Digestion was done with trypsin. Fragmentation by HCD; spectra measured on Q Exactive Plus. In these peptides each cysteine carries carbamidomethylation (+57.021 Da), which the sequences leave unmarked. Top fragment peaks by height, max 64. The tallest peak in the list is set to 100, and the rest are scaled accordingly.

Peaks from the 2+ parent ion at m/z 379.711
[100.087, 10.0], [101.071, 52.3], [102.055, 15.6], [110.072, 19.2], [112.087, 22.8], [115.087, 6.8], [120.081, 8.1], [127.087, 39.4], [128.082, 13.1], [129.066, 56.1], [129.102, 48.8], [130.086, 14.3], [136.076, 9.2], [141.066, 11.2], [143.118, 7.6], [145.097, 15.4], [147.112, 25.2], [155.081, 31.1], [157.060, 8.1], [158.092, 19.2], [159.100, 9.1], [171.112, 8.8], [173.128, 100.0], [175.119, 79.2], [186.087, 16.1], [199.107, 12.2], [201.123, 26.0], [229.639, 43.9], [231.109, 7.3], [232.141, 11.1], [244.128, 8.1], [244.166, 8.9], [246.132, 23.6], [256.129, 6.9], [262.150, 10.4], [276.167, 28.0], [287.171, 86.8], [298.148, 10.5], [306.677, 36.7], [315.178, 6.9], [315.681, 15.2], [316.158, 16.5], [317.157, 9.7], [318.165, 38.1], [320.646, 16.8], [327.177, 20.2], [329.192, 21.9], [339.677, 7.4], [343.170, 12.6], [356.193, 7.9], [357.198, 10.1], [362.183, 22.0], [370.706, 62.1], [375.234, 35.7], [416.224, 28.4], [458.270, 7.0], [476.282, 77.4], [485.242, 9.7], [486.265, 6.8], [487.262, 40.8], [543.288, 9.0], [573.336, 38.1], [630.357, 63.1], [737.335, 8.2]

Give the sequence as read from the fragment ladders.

Neutral mass 757.407 Da (precursor m/z 379.711, 2+).

The y-ion series, read from the C-terminus, with a start of 19.018 (water plus a proton):
y1 175.119: +156.101 = R
y2 276.167: +101.048 = T
y3 375.234: +99.067 = V
y4 476.282: +101.048 = T
y5 573.336: +97.054 = P
y6 630.357: +57.021 = G
From the last y ion to the whole peptide (MH+): 128.06 = a gap (could be Q, or A + G, in either order)

Reading the b ions from the N-terminus, with a proton (1.007) as the start:
b(n) 129.066: +128.059 = a gap (could be Q, or A + G, in either order)
b(n) 186.087: +57.021 = G

Partial sequence: [128.059 Da]GPTVTR.

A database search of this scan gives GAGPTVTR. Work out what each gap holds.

GA accounts for the 128.059 gap (calc. 128.059).
Calculated mass 757.408 Da; observed 757.407 Da.

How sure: 99%
Interpreted peaks:
TV-CO internal: 173.128
y5 2+: 287.171
y1: 175.119
y4: 476.282
y6: 630.357
prec-H2O 2+: 370.706
b2: 129.066
a2: 101.071
y4-H2O 2+: 229.639
GP-CO internal: 127.087
y5: 573.336
y6-H2O 2+: 306.677
y3: 375.234
GP internal: 155.081
y2: 276.167
TV internal: 201.123
R-NH3 immonium: 112.087
a3: 158.092
b3: 186.087
y6 2+: 315.681
PT internal: 199.107
PT-CO internal: 171.112
y4-H2O: 458.270
GPT internal: 256.129